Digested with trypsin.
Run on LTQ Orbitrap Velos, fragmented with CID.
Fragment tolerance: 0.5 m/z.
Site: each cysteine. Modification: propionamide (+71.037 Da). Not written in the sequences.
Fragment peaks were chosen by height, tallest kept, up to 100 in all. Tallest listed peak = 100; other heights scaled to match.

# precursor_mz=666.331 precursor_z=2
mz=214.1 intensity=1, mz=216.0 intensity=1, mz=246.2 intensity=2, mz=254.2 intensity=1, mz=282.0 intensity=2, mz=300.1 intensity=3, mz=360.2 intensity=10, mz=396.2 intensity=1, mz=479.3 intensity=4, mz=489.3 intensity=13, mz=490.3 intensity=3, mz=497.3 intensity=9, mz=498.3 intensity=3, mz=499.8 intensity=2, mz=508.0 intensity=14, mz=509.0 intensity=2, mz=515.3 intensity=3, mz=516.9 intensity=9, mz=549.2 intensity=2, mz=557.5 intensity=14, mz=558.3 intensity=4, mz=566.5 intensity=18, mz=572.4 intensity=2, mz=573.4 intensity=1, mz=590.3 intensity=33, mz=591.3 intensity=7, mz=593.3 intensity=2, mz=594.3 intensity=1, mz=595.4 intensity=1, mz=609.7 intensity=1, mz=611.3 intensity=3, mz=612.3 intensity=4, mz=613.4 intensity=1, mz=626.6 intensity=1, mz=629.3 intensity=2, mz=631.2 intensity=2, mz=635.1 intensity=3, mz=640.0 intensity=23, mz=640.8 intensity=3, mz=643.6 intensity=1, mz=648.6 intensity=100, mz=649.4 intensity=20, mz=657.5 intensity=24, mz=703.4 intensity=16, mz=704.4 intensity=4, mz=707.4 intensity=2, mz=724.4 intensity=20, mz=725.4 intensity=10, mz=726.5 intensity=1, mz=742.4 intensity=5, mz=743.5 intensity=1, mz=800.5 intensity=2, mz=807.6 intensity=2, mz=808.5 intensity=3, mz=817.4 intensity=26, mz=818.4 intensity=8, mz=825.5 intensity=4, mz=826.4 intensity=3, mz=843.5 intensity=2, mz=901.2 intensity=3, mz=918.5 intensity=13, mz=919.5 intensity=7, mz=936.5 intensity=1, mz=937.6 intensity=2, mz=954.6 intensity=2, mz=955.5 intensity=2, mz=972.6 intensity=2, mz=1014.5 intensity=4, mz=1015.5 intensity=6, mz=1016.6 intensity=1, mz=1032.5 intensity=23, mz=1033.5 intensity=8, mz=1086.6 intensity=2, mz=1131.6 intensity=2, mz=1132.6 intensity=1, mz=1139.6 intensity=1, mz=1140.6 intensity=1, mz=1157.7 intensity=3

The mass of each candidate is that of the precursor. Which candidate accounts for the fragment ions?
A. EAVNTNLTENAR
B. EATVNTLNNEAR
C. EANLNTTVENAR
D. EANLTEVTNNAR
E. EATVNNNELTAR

EAVNTNLTENAR, candidate A. The b and y ions that match come to 19 for A, 9 for B, 12 for C, 8 for D and 10 for E.

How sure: 0.99
Annotated peaks:
360.2 → y3
489.3 → y4
590.3 → y5
703.4 → y6
817.4 → y7
918.5 → y8
1032.5 → y9
516.9 → y9(2+)
1131.6 → y10
566.5 → y10(2+)
300.1 → b3
515.3 → b5
629.3 → b6
742.4 → b7
843.5 → b8
1157.7 → b11
800.5 → y7-NH3
1014.5 → y9-H2O
1015.5 → y9-NH3
508.0 → y9-H2O(2+)
557.5 → y10-H2O(2+)
497.3 → b5-H2O
611.3 → b6-H2O
612.3 → b6-NH3
724.4 → b7-H2O
825.5 → b8-H2O
955.5 → b9-NH3
657.5 → precursor-H2O(2+)
490.3 → y4 M+1
591.3 → y5 M+1
613.4 → b6-NH3 M+1
704.4 → y6 M+1
743.5 → b7 M+1
818.4 → y7 M+1
919.5 → y8 M+1
1016.6 → y9-NH3 M+1
1033.5 → y9 M+1
1132.6 → y10 M+1